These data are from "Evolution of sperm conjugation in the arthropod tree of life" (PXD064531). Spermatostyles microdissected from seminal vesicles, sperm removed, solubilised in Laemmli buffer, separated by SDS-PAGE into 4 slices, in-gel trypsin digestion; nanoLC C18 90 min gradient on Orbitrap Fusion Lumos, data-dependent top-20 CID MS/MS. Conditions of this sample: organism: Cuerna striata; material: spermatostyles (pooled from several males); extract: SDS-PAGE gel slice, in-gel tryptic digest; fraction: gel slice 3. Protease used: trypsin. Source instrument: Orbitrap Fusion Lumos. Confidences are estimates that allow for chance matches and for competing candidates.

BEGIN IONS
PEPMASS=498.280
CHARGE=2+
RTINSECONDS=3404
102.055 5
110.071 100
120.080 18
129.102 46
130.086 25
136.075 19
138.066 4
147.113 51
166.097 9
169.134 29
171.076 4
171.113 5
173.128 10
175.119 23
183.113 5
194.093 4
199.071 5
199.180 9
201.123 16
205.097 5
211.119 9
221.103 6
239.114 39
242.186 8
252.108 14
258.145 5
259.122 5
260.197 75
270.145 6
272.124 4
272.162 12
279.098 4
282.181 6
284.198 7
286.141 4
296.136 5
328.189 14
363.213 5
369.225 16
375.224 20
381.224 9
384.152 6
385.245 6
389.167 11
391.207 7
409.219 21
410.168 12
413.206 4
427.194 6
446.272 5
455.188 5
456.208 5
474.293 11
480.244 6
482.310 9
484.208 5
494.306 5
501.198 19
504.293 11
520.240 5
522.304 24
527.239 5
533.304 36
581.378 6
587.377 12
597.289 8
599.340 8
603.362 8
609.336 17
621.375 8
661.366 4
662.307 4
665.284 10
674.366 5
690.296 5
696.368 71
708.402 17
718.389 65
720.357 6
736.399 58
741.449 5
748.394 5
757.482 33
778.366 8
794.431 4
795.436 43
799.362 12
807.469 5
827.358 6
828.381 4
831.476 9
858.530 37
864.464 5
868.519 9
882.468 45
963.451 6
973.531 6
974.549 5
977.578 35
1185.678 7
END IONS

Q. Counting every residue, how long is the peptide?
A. The peptide has 9 residues.

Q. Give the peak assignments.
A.
mz,ion
136.075,immonium Y
173.128,a2
175.119,y1
183.113,b2-H2O
201.123,b2
282.181,b3-H2O
446.272,y4
533.304,y5
696.368,y6
795.436,y7
864.464,y8-H2O
882.468,y8

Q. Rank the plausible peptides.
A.
#1 LSVYSTGIR	secure, 99%

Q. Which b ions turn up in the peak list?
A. b2.